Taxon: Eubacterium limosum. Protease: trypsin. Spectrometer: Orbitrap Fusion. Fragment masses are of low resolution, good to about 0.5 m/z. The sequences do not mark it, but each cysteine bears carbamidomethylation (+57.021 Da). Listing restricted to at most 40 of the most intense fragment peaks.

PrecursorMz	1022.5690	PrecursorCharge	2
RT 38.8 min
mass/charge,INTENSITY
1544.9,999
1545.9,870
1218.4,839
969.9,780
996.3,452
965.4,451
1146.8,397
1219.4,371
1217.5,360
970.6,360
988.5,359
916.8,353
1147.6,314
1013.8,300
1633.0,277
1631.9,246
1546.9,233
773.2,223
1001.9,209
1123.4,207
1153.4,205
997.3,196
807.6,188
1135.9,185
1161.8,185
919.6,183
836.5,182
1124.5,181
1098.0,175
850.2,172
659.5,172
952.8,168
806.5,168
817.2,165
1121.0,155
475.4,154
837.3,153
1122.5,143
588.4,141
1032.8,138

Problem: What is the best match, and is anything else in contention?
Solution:
  IVSLSPANTEILFALGVGDK (near certain)

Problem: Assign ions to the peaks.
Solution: y15 1544.9, y15 isotope 1545.9, y18²⁺ 916.8, prec-H2O²⁺ 1013.8, y16 isotope 1633.0, y16 1631.9, y15²⁺ 773.2, y16-H2O²⁺ 807.6, y11 1161.8, y9 919.6, y7 659.5, y8 806.5, y5 475.4, y6 588.4, y10 1032.8

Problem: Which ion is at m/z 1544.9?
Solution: The peak at m/z 1544.9 is the ion y15, which here means the last 15 residues (PANTEILFALGVGDK), charge 1+.

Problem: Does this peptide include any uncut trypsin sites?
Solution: Missed sites: 0.

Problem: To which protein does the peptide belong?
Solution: ABC transporter substrate-binding protein (B2M23_11460, A0AAC9QUW3), residues 66 to 85 (shared; other genes: 2).